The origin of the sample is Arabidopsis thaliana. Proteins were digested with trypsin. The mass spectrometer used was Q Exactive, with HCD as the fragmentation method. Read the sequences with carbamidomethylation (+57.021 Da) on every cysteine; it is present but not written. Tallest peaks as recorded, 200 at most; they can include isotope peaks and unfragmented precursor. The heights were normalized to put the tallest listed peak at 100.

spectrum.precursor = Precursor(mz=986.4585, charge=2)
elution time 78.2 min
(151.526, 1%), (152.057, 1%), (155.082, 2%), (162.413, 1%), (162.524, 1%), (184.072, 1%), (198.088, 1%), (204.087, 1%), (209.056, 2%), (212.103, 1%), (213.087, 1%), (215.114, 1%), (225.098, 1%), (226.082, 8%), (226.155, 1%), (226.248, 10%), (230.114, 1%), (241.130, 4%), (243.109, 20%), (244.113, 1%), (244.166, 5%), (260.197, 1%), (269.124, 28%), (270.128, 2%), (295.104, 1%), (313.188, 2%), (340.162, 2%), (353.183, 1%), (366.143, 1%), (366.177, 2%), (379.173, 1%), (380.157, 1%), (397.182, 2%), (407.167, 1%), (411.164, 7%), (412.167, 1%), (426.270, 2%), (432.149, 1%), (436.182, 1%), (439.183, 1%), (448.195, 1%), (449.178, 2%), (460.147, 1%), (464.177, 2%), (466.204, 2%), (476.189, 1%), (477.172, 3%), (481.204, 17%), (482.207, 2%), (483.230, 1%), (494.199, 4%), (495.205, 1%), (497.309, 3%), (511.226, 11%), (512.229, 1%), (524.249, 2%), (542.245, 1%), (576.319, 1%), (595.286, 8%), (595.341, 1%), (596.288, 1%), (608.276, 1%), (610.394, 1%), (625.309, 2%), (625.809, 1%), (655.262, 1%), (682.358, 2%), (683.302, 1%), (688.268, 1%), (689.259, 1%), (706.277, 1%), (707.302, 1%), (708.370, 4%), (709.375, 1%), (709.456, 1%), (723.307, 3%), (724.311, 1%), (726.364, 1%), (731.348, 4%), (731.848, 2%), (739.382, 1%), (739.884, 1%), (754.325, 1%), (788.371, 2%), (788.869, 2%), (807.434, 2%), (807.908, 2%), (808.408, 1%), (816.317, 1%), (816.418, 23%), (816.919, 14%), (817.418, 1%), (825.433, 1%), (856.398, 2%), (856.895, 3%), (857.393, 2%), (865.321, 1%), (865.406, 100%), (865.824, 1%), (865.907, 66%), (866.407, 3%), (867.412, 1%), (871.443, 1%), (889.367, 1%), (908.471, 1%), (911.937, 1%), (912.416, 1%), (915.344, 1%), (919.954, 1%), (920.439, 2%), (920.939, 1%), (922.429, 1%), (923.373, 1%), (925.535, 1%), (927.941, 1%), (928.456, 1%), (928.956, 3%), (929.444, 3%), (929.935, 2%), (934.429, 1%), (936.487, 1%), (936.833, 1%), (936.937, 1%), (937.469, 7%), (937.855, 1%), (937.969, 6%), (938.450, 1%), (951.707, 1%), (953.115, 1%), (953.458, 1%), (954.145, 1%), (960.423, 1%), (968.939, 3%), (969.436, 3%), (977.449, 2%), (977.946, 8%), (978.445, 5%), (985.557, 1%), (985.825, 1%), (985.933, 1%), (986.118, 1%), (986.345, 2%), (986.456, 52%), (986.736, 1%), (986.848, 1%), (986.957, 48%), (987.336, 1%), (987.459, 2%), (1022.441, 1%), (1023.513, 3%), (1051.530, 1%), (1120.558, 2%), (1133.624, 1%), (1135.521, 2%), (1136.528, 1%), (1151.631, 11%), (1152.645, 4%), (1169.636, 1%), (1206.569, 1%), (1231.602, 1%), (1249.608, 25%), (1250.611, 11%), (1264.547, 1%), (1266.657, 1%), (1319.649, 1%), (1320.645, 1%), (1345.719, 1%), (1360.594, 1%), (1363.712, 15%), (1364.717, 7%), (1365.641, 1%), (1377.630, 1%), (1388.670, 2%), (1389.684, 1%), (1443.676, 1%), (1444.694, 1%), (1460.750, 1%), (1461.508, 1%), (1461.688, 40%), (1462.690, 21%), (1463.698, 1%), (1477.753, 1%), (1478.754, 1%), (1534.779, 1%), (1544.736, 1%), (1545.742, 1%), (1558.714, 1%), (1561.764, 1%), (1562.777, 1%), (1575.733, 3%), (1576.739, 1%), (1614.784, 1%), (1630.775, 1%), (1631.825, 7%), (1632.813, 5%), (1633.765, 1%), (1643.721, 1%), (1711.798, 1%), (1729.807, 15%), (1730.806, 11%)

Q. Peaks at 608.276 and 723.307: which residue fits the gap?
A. The peaks are 115.031 apart, matching aspartate (D) with residue mass 115.027.

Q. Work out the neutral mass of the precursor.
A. M = (m/z − 1.00728) × 2 = 1970.902 Da.

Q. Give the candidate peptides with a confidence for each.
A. NQPGNPDPESEVIALS(+79.97)PK (0.99)

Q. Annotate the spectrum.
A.
155.082  internal-PG
212.103  internal-NP
213.087  internal-PD
215.114  a2
225.098  b2-H2O
226.082  b2-NH3
226.155  y2-H2O
243.109  b2
244.113  b2 M+1
244.166  y2
269.124  internal-PGN
270.128  internal-PGN M+1
313.188  y3-H3PO4
340.162  b3
366.177  internal-PGNP
379.173  b4-H2O
380.157  b4-NH3
397.182  b4
411.164  y3
412.167  y3 M+1
426.270  y4-H3PO4
439.183  internal-PDPE
449.178  internal-ALS(+79.97)P
481.204  internal-PGNPD
482.207  internal-PGNPD M+1
483.230  a5
494.199  b5-NH3
495.205  b5-NH3 M+1
497.309  y5-H3PO4
511.226  b5
512.229  b5 M+1
524.249  y4
542.245  internal-PESEV
576.319  y11-H3PO4^2+
595.286  y5
596.288  y5 M+1
608.276  b6
610.394  y6-H3PO4
625.309  y11^2+
625.809  y11^2+ M+1
655.262  internal-PDPESE
682.358  y13-H3PO4^2+
706.277  b7-NH3
708.370  y6
709.375  y6 M+1
709.456  y7-H3PO4
723.307  b7
724.311  b7 M+1
731.348  y13^2+
731.848  y13^2+ M+1
739.382  y14-H3PO4^2+
739.884  y14-H3PO4^2+ M+1
788.371  y14^2+
788.869  y14^2+ M+1
807.434  y7
816.418  y16-H3PO4^2+
816.919  y16-H3PO4^2+ M+1
817.418  y16-H3PO4^2+ M+2
856.398  y16-H2O^2+
856.895  y16-NH3^2+
857.393  y16-NH3^2+ M+1
865.406  y16^2+
865.907  y16^2+ M+1
866.407  y16^2+ M+2
920.439  y17-H2O^2+
920.939  y17-H2O^2+ M+1
925.535  y9-H3PO4
929.444  y17^2+
936.487  y8
937.469  prec-H3PO4^2+
937.969  prec-H3PO4^2+ M+1
977.449  prec-H2O^2+
977.946  prec-NH3^2+
978.445  prec-NH3^2+ M+1
986.456  prec^2+
986.957  prec^2+ M+1
987.459  prec^2+ M+2
1023.513  y9
1135.521  y10-NH3
1136.528  y10-NH3 M+1
1151.631  y11-H3PO4
1231.602  y11-H2O
1249.608  y11
1250.611  y11 M+1
1264.547  b12
1266.657  y12-H3PO4
1360.594  b13-NH3
1363.712  y13-H3PO4
1364.717  y13-H3PO4 M+1
1377.630  b13
1443.676  y13-H2O
1461.688  y13
1462.690  y13 M+1
1463.698  y13 M+2
1477.753  y14-H3PO4
1478.754  y14-H3PO4 M+1
1534.779  y15-H3PO4
1544.736  b15-NH3
1545.742  b15-NH3 M+1
1558.714  y14-NH3
1561.764  b15
1562.777  b15 M+1
1575.733  y14
1576.739  y14 M+1
1630.775  b16-H3PO4
1631.825  y16-H3PO4
1711.798  y16-H2O
1729.807  y16
1730.806  y16 M+1

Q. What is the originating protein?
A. Protein indeterminate-domain 11 (IDD11, Q9LRW7), residues 74 to 91 (not unique: other genes encoding it, 2).